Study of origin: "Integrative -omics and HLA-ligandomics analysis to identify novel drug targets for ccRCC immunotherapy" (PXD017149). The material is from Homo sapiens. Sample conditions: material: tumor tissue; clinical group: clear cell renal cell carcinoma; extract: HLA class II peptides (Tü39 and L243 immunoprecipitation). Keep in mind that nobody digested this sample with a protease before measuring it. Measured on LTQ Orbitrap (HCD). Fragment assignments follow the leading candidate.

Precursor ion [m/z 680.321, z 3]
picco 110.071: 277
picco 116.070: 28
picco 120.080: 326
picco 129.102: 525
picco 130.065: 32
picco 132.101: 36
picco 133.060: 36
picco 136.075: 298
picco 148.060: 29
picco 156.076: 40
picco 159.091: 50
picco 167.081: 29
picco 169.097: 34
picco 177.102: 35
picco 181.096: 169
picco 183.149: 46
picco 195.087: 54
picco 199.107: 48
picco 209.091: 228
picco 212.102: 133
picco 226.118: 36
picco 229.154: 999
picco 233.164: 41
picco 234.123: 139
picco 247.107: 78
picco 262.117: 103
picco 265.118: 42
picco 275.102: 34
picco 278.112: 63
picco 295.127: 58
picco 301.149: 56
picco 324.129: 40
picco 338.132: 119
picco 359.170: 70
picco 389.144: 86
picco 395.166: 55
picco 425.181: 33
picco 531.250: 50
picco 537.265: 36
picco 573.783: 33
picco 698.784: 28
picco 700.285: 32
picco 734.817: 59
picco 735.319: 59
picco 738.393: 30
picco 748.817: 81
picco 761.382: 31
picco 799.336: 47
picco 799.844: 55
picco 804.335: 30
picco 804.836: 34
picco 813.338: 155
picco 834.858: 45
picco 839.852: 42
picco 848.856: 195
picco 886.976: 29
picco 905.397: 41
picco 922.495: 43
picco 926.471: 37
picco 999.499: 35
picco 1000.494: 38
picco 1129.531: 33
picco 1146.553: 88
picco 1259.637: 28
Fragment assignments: y1 +E at 148.060, y2 +F at 295.127, y4 +KN at 537.265, y7 +KNF at 926.471, y9 +GY at 1146.553, y9++ at 573.783, y10 +I at 1259.637, y9-NH3 at 1129.531, b2-H2O at 209.091, b3-H2O at 338.132, a2 at 199.107, int(YNF) at 425.181, imm. F at 120.080, imm. Y at 136.075
ID: EPEYNFIGYKNFKNFE
Estimated probability: 0.90
Theoretical neutral mass: 2037.9472 Da | Matched intensity: 24% | Cleavages seen: 6 of 15 | Protein match: Complement C5 (C5, P01031) | Species: Homo sapiens | Residues the ladder does not order: E1-F6, G8-Y9, K10-F12, K13-N14